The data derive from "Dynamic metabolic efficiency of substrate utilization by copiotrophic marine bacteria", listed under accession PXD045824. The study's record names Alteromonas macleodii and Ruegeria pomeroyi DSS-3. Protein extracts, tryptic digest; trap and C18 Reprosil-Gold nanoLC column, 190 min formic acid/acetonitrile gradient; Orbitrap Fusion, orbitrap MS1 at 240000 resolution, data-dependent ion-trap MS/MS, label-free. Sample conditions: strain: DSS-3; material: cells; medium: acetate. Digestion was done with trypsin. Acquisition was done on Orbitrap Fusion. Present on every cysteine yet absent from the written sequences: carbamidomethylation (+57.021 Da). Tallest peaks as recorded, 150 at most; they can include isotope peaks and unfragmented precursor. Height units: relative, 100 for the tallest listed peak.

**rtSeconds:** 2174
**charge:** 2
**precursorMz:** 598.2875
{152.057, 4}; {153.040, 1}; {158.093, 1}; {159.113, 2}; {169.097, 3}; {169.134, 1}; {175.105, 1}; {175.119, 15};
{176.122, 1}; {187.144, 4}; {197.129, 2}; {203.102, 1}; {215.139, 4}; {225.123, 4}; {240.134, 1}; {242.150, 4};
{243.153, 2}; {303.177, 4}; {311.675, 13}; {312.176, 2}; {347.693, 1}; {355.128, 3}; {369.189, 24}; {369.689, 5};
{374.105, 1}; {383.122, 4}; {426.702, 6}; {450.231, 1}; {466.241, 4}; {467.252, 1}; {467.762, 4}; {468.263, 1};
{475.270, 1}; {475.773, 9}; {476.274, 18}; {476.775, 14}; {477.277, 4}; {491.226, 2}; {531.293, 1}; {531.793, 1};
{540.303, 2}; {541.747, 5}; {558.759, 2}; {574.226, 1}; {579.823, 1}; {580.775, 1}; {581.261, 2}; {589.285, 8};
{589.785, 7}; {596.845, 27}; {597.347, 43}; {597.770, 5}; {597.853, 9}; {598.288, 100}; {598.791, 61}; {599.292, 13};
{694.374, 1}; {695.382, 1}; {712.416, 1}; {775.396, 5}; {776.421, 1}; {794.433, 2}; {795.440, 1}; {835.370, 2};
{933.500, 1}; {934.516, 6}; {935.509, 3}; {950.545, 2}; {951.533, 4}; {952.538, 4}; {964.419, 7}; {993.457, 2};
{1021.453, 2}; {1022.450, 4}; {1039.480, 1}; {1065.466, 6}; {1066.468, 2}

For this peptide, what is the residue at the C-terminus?
Arginine [R].

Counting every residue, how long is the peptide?
10 residues long.

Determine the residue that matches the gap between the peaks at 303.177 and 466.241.
Subtraction gives 163.064, which matches the residue mass of tyrosine (Y) (163.063).

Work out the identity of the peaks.
y1 +R: 175.119
y3 +GA: 303.177
y4 +Y: 466.241
y5(2+) +R: 311.675
y6(2+) +D: 369.189
y7(2+) +D: 426.702
y8(2+) +E: 491.226
y9(2+) +T: 541.747
b2 +LT: 215.139
b9: 1021.453
y1-NH3: 158.093
y7-NH3: 835.370
y8-NH3: 964.419
y9-NH3: 1065.466
b2-H2O: 197.129
a2: 187.144
prec-H2O(2+): 589.285
prec(2+): 598.288
y1+i: 176.122
y5(2+)+i: 312.176
y6(2+)+i: 369.689
prec-H2O(2+)+i: 589.785
prec(2+)+i: 598.791
prec(2+)+2i: 599.292
y9-NH3+i: 1066.468

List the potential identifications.
LTEDDRYGAR (prob. 0.99)